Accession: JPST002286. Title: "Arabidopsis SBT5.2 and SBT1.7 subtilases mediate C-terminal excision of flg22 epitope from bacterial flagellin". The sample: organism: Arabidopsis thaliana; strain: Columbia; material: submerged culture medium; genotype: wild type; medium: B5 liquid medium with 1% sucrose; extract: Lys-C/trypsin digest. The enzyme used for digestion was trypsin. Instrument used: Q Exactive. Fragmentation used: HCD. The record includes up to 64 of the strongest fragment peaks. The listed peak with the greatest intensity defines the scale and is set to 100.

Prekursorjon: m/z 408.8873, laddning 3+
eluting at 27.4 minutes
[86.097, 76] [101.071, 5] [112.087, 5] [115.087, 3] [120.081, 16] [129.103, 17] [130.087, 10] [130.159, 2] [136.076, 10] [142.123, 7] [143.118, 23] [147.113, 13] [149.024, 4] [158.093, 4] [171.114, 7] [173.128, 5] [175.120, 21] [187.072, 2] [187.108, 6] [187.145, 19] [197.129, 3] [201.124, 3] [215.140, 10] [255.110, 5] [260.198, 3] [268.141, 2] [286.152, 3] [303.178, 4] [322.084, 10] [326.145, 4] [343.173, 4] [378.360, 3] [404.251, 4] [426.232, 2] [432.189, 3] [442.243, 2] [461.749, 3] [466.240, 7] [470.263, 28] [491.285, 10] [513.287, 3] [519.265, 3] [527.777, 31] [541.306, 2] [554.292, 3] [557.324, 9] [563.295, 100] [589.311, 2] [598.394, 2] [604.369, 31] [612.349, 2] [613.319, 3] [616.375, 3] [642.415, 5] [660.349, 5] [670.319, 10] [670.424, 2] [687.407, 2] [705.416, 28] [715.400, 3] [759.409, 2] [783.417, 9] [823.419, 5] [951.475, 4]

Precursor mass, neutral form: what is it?
1223.640 Da, calculated as (m/z − 1.00728) × 3.

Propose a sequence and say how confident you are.
VADRIGFYQR
How sure: very strong

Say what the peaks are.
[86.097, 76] [immonium L/I] [101.071, 5] [immonium Q] [112.087, 5] [immonium R-NH3] [115.087, 3] [?] [120.081, 16] [immonium F] [129.103, 17] [?] [130.087, 10] [?] [130.159, 2] [?] [136.076, 10] [immonium Y] [142.123, 7] [?] [143.118, 23] [a_2+] [147.113, 13] [?] [149.024, 4] [?] [158.093, 4] [y_1-NH3+] [171.114, 7] [b_2+] [173.128, 5] [?] [175.120, 21] [y_1+] [187.072, 2] [int(AD)] [187.108, 6] [?] [187.145, 19] [?] [197.129, 3] [?] [201.124, 3] [?] [215.140, 10] [?] [255.110, 5] [?] [260.198, 3] [?] [268.141, 2] [?] [286.152, 3] [y_2-NH3+] [303.178, 4] [y_2+] [322.084, 10] [?] [326.145, 4] [?] [343.173, 4] [int(ADR)] [378.360, 3] [?] [404.251, 4] [?] [426.232, 2] [?] [432.189, 3] [?] [442.243, 2] [b_4+] [461.749, 3] [b_8++] [466.240, 7] [y_3+] [470.263, 28] [y_7++] [491.285, 10] [?] [513.287, 3] [?] [519.265, 3] [y_8-NH3++] [527.777, 31] [y_8++] [541.306, 2] [?] [554.292, 3] [y_9-H2O++] [557.324, 9] [?] [563.295, 100] [y_9++] [589.311, 2] [?] [598.394, 2] [?] [604.369, 31] [?] [612.349, 2] [b_6+] [613.319, 3] [y_4+] [616.375, 3] [?] [642.415, 5] [?] [660.349, 5] [?] [670.319, 10] [?] [670.424, 2] [?] [687.407, 2] [?] [705.416, 28] [?] [715.400, 3] [?] [759.409, 2] [b_7+] [783.417, 9] [y_6+] [823.419, 5] [?] [951.475, 4] [?]

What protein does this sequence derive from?
Basic endochitinase B (CHI-B, P19171, Arabidopsis thaliana), residues 296 to 305 (not unique: other genes encoding it, 2).